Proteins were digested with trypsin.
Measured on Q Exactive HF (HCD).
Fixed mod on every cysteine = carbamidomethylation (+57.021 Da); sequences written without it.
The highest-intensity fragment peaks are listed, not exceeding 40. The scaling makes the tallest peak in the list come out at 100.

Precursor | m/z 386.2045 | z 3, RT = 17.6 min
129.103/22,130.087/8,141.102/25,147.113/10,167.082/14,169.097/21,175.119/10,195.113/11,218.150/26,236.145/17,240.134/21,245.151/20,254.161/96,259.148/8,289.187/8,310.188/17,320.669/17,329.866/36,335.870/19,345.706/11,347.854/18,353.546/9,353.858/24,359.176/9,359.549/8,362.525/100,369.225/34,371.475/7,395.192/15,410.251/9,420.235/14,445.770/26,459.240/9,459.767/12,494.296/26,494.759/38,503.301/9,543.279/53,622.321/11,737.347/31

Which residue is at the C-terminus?
R, arginine.

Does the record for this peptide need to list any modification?
Yes, this peptide has phosphorylation on S7.

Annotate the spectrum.
mz,ion
141.102,a2+
169.097,b2+
175.119,y1+
240.134,b3+
254.161,y2-H2O+
345.706,b7-H3PO4++
353.546,prec-H3PO4+++
362.525,y9+++
369.225,y3+
395.192,y6++
410.251,y7-H3PO4++
445.770,y8-H3PO4++
459.240,y7++
494.296,y9-H3PO4++
494.759,y8++

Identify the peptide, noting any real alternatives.
APAKPRS(ph)PPR, 99%